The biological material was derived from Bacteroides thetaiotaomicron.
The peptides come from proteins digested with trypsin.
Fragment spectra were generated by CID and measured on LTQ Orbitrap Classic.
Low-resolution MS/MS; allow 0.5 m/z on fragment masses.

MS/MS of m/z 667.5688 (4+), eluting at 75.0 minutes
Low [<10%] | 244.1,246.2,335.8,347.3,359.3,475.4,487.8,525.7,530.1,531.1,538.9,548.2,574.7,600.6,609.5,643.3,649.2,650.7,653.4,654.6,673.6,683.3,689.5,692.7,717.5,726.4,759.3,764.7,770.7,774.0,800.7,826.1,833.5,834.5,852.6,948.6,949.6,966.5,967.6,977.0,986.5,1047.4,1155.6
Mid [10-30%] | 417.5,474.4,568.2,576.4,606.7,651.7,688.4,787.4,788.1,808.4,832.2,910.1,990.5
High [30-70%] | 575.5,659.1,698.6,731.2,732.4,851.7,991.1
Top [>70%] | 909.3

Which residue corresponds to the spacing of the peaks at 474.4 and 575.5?
The gap is 101.1, which matches threonine (T), residue mass 101.0.

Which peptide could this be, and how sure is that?
HILAEEEEHEQDLQDYLTDIAR (0.99)

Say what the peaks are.
909.3 = b15²⁺ | 698.6 = b17³⁺ | 732.4 = b18³⁺ | 731.2 = b12²⁺ | 575.5 = y5 | 851.7 = y7 or b14²⁺ | 659.1 = y16³⁺ | 474.4 = y4 | 606.7 = b15³⁺ | 832.2 = b21³⁺ | 990.5 = b16²⁺ | 787.4 = b13²⁺ | 688.4 = y6 | 808.4 = b20³⁺ | 417.5 = b4-H2O | 576.4 = y5+i | 568.2 = b14³⁺ | 948.6 = y8-H2O | 525.7 = b13³⁺ | 689.5 = y6+i | 833.5 = y7-H2O | 1047.4 = b17²⁺ | 966.5 = y8 | 475.4 = y4+i | 673.6 = b11²⁺ | 359.3 = y3 | 246.2 = y2 | 967.6 = y8+i

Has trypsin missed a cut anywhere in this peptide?
No missed sites.